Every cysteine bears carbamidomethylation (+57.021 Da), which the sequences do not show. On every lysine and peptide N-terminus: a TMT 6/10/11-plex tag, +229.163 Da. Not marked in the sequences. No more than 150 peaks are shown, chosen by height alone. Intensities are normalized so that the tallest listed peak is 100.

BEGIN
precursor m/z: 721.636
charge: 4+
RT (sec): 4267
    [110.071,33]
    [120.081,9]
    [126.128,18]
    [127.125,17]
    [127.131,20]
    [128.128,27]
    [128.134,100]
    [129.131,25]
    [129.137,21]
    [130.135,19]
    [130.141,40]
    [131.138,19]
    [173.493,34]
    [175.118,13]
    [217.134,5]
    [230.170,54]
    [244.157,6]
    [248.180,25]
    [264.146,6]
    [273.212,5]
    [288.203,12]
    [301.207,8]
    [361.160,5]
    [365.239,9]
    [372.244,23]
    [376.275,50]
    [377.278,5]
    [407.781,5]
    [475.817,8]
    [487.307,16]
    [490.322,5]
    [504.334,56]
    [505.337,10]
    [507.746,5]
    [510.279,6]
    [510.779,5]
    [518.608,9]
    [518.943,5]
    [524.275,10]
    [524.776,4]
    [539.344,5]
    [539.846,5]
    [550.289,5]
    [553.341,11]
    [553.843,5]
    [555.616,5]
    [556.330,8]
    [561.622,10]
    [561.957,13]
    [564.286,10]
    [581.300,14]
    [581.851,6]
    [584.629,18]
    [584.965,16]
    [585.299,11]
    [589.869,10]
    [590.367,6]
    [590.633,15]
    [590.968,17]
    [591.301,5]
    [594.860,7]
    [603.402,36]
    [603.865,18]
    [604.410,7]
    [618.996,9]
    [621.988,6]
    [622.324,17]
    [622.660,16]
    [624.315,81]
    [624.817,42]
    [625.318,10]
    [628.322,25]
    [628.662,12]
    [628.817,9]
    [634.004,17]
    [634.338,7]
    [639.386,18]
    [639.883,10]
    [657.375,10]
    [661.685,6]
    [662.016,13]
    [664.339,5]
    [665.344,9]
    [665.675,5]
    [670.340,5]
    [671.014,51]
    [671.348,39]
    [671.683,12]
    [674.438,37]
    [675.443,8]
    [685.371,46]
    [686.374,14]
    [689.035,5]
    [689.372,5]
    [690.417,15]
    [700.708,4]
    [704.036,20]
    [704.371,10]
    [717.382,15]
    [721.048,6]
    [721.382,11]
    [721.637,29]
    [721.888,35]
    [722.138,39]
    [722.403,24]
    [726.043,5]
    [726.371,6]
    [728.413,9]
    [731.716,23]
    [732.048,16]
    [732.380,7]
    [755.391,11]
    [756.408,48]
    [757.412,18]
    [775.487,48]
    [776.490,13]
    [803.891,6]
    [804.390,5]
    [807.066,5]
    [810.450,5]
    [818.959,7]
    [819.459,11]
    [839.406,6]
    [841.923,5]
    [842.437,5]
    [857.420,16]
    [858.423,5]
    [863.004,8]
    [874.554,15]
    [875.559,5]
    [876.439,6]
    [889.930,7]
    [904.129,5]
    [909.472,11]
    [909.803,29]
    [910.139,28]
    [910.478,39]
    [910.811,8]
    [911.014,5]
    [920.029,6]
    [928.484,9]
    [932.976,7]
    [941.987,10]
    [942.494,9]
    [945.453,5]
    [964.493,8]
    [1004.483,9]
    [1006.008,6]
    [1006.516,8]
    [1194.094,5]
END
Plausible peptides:
- IKNYQTAPFDSRFPNQNQTR | 90%
Molecular formula: C122[13C]8H201N35[15N]2O37; Calculated monoisotopic mass: 2882.5193 Da; Share of listed intensity explained: 35%; Bonds covered: 8 of 19; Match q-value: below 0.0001; Source protein: Cytochrome c oxidase subunit 6B1 (COX6B, A0A8D2CDK2); Species: Sus scrofa; Stretches of unproven order: I1-N3, Y4-Q5, P8-D10, S11-R12, P14-T19
Peaks accounted for: 120.081: immonium F, 126.128: reporter, 127.125: reporter, 127.131: reporter, 128.128: reporter, 128.134: reporter, 129.131: reporter, 129.137: reporter, 130.135: reporter, 130.141: reporter, 131.138: reporter, 175.118: y1, 230.170: tag ion, 407.781: b3 2+, 553.341: b5 2+, 553.843: b5 2+ 13C, 594.860: b6-H2O 2+, 603.865: b6 2+, 624.315: y10 2+, 624.817: y10 2+ 13C, 625.318: y10 2+ 13C2, 628.322: y5-H2O, 639.386: b7 2+, 639.883: b7 2+ 13C, 717.382: p-NH3 4+, 721.637: p 4+, 721.888: p 4+ 13C, 722.138: p 4+ 13C2, 803.891: y13 2+, 804.390: y13 2+ 13C, 810.450: b10-NH3 2+, 818.959: b10 2+, 819.459: b10 2+ 13C, 839.406: y14 2+, 857.420: y7, 858.423: y7 13C, 889.930: y15 2+, 945.453: y16-NH3 2+, 1004.483: y8

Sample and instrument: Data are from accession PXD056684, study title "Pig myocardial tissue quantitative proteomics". Sample origin: Sus scrofa domesticus. Sample details: strain: Large White; material: myocardial tissue. The protease used was trypsin. MS/MS on Orbitrap Fusion, fragmentation by HCD.